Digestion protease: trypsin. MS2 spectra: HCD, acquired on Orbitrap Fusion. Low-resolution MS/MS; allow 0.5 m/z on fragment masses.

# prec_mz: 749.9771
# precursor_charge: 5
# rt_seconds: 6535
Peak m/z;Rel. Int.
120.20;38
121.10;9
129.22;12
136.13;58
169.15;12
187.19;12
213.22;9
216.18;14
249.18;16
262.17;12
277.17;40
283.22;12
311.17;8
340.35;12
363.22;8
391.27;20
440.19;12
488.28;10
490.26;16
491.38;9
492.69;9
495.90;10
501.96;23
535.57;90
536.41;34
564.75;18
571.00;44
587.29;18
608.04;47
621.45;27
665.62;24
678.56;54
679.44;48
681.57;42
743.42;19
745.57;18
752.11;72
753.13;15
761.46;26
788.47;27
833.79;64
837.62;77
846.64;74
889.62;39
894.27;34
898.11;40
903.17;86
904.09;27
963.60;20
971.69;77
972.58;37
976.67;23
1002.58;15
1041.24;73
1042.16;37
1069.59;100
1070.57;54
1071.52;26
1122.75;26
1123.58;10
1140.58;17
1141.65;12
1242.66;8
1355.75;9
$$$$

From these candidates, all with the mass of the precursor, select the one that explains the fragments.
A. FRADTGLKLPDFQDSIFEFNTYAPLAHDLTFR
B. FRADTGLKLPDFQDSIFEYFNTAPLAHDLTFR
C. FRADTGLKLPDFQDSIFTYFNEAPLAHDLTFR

B (FRADTGLKLPDFQDSIFEYFNTAPLAHDLTFR). Number of matched b and y ions: 28 for A, 31 for B and 25 for C.

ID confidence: very high
Identified fragments:
imm F	120.20
imm Y	136.13
b4	490.26
b9^2+	501.96
y9^2+	535.57
y4	536.41
y10^2+	571.00
b11^2+	608.04
y11^2+	621.45
y12^2+	678.56
b12^2+	681.57
b7-H2O	743.42
b13^2+	745.57
y13^2+	752.11
b7	761.46
y6	788.47
b15^2+	846.64
b8	889.62
y15^2+	898.11
b16^2+	903.17
y16^2+	971.69
y8	972.58
b17^2+	976.67
b9	1002.58
b18^2+	1041.24
y9	1069.59
y9 isotope	1070.57
b19^2+	1122.75
y10	1140.58
y10 isotope	1141.65
y12	1355.75